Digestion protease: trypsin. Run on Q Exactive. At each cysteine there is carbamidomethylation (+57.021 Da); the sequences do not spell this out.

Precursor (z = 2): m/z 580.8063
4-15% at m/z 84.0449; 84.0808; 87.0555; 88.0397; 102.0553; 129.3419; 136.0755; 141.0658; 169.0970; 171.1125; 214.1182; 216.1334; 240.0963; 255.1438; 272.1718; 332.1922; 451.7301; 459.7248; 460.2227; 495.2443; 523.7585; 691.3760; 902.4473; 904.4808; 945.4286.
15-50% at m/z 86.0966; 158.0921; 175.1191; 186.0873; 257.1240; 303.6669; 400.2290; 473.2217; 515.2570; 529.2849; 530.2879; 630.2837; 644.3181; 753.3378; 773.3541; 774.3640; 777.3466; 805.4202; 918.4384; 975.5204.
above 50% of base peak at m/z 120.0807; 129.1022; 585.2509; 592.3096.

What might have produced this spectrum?
NAAVNVPYGGAK
Estimated confidence: very strong

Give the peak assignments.
84.0808 = K-NH3 immonium; 87.0555 = a(1); 129.1022 = y(1)-H2O; 136.0755 = Y immonium; 158.0921 = a(2); 186.0873 = b(2); 240.0963 = b(3)-NH3; 257.1240 = b(3); 332.1922 = y(4); 592.3096 = y(6); 691.3760 = y(7); 805.4202 = y(8); 904.4808 = y(9); 975.5204 = y(10)